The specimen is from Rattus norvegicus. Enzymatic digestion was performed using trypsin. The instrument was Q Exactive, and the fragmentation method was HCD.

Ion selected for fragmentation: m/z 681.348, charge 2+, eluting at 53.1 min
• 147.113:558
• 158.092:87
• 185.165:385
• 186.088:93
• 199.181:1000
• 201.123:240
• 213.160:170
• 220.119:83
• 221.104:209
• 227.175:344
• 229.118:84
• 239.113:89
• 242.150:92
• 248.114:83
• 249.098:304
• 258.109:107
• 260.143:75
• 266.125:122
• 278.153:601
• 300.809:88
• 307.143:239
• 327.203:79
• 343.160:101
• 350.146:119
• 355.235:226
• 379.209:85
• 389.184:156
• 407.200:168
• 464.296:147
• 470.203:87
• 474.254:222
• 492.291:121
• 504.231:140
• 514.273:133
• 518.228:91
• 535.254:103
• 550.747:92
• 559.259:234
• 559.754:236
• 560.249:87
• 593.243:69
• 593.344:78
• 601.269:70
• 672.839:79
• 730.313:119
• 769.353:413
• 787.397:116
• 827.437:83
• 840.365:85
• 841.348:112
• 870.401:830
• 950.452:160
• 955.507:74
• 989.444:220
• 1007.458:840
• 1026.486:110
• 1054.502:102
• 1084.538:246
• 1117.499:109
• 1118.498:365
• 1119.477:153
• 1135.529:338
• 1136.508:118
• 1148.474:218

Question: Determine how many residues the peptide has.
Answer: Its length is 11 residues.

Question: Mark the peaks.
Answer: 199.181: a(2), 1007.458: y(8), 870.401: y(7), 278.153: y(2), 147.113: y(1), 769.353: y(6), 1118.498: y(9)-NH3, 227.175: b(2), 1135.529: y(9), 1084.538: b(9), 559.754: y(9)-NH3++, 559.259: y(9)-H2O++, 355.235: b(3), 989.444: y(8)-H2O, 221.104: int HT-H2O, 407.200: y(3), 389.184: y(3)-H2O, 464.296: a(4), 504.231: y(8)++, 266.125: int QH, 492.291: b(4), 1117.499: y(9)-H2O, 258.109: int QE, 535.254: y(4), 242.150: int IQ, 518.228: y(4)-NH3, 239.113: int HT, 379.209: int IQH, 827.437: b(7), 672.839: precursor-NH3++, 593.344: b(5), 260.143: y(2)-H2O, 955.507: b(8)

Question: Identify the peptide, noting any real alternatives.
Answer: IIQHTSFQEMK [0.99]
Another precursor seems to contribute: DINAYNGAAPTEK [z=2] - 229.118: b(2), 343.160: b(3), 474.254: y(4), 787.397: y(8), 950.452: y(9)